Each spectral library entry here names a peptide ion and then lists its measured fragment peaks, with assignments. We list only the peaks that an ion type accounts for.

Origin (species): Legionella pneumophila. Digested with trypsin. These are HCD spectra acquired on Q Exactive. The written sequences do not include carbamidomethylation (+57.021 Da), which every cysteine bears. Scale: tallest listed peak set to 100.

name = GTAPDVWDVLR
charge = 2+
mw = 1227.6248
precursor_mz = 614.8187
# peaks
141.0658: 47 [b2-H2O];
175.1188: 16 [y1];
185.0920: 14 [internal PD-CO];
212.1029: 43 [b3-H2O];
213.0868: 62 [internal PD];
312.1551: 32 [internal PDV];
387.2709: 24 [y3];
500.2663: 78 [y8^2+];
502.2981: 35 [y4];
688.3782: 98 [y5];
787.4459: 60 [y6];
902.4728: 57 [y7];
999.5256: 100 [y8]
Confidence: 99%

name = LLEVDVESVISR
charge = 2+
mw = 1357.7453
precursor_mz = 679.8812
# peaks
175.1189: 9 [y1];
183.1128: 7 [internal IS-H2O];
185.1648: 7 [internal VI-CO];
199.1805: 100 [a2];
201.1234: 20 [internal IS];
213.1597: 5 [internal VI];
215.1390: 7 [internal LE-CO];
227.1753: 76 [b2];
229.1182: 8 [internal EV];
243.1339: 14 [internal LE];
262.1509: 11 [y2];
326.1343: 6 [internal EVD-H2O];
344.1447: 6 [internal EVD];
356.2178: 36 [b3];
375.2347: 11 [y3];
474.3033: 5 [y4];
561.3354: 27 [y5];
570.3127: 5 [b5];
690.3782: 45 [y6];
789.4467: 37 [y7];
904.4741: 80 [y8];
1003.5418: 57 [y9];
1114.5741: 9 [y10-H2O];
1132.5844: 75 [y10];
1245.6703: 7 [y11]
Confidence: 99%

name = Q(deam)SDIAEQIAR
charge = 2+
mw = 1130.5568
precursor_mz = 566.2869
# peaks
102.0556: 8 [a1];
175.1193: 15 [y1];
189.0873: 8 [a2];
199.0717: 9 [b2-H2O];
217.0823: 12 [b2];
246.1564: 10 [y2];
314.0987: 17 [b3-H2O];
332.1093: 17 [b3];
359.2405: 10 [y3];
427.1826: 9 [b4-H2O];
487.2996: 20 [y4];
498.2201: 6 [b5-H2O];
616.3425: 41 [y5];
687.3799: 100 [y6];
800.4639: 14 [y7];
915.4911: 16 [y8]
Confidence: 99%